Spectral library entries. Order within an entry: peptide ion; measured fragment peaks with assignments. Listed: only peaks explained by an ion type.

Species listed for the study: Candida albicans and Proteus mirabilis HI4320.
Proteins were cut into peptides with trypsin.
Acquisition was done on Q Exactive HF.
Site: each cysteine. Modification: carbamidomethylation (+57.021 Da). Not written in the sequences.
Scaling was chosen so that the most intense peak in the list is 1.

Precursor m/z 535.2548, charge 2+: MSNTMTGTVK
(129.102,1.00) (y_1-H2O)
(130.087,0.44) (y_1-NH3)
(147.113,0.86) (y_1)
(191.085,0.59) (a_2)
(219.080,0.19) (b_2)
(242.114,0.18) (internal-TGT-H2O)
(246.182,0.21) (y_2)
(260.124,0.10) (internal-TGT)
(303.130,0.11) (internal-SNT)
(386.240,0.13) (y_4-H2O)
(391.166,0.12) (internal-TMTG)
(404.251,0.37) (y_4)
(505.298,0.42) (y_5)
(636.335,0.27) (y_6)
(737.388,0.16) (y_7)
(851.429,0.15) (y_8)
(938.460,0.22) (y_9)
Probability: 99%

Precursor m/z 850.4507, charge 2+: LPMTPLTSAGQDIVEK
(129.103,0.67) (y_1-H2O)
(130.086,0.33) (y_1-NH3)
(147.113,0.40) (y_1)
(183.149,0.83) (a_2)
(211.145,1.00) (b_2)
(258.146,0.41) (y_2-H2O)
(276.155,0.26) (y_2)
(312.138,0.50) (internal-PMT-H2O)
(312.190,0.42) (internal-TPL)
(324.174,0.46) (b_3-H2O)
(330.148,1.00) (internal-PMT)
(425.228,0.23) (b_4-H2O)
(443.233,0.42) (b_4)
(488.310,0.24) (y_4)
(603.334,0.20) (y_5)
(788.407,0.33) (y_7)
(946.479,0.31) (y_9)
(1047.526,0.51) (y_10)
(1257.660,0.83) (y_12)
Probability: 99%

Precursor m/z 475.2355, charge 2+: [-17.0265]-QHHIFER
(120.081,0.17) (imm F)
(158.093,0.17) (y_1-NH3)
(175.119,1.00) (y_1)
(221.104,0.62) (a_2)
(223.156,0.33) (internal-HI-CO)
(231.086,0.05) (b_2-H2O)
(249.098,0.38) (b_2)
(249.124,0.06) (internal-FE-CO)
(251.150,0.18) (internal-HI)
(277.117,0.06) (internal-FE)
(287.136,0.10) (y_2-NH3)
(304.163,0.09) (y_2)
(351.187,0.11) (y_5++)
(358.161,0.20) (a_3)
(386.157,0.47) (b_3)
(434.202,0.12) (y_3-NH3)
(451.231,0.62) (y_3)
(499.238,0.07) (b_4)
(564.314,0.66) (y_4)
(701.374,0.35) (y_5)
Probability: 99%

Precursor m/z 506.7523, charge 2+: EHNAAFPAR
(120.081,0.43) (imm F)
(158.093,0.24) (y_1-NH3)
(175.119,0.96) (y_1)
(239.114,0.17) (a_2)
(249.098,1.00) (b_2-H2O)
(257.124,0.19) (internal-NAA)
(267.109,0.61) (b_2)
(326.182,0.64) (y_3-NH3)
(343.209,0.34) (y_3)
(363.143,0.31) (b_3-H2O)
(381.151,0.16) (b_3)
(434.179,0.19) (b_4-H2O)
(473.252,0.12) (y_4-NH3)
(490.277,0.27) (y_4)
(561.315,0.31) (y_5)
(632.352,0.46) (y_6)
(729.365,0.10) (y_7-NH3)
(746.396,0.82) (y_7)
Probability: 99%

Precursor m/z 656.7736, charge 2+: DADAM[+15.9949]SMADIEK
(129.102,1.00) (y_1-H2O)
(130.087,0.58) (y_1-NH3)
(147.113,0.74) (y_1)
(159.077,0.88) (a_2)
(187.071,0.62) (b_2)
(258.144,0.54) (y_2-H2O)
(276.155,0.34) (y_2)
(290.116,0.20) (internal-SMA)
(302.098,0.60) (b_3)
(318.111,0.23) (internal-MAD)
(389.238,0.17) (y_3)
(504.266,0.16) (y_4)
(575.301,0.21) (y_5)
(793.369,0.16) (y_7)
Probability: 98%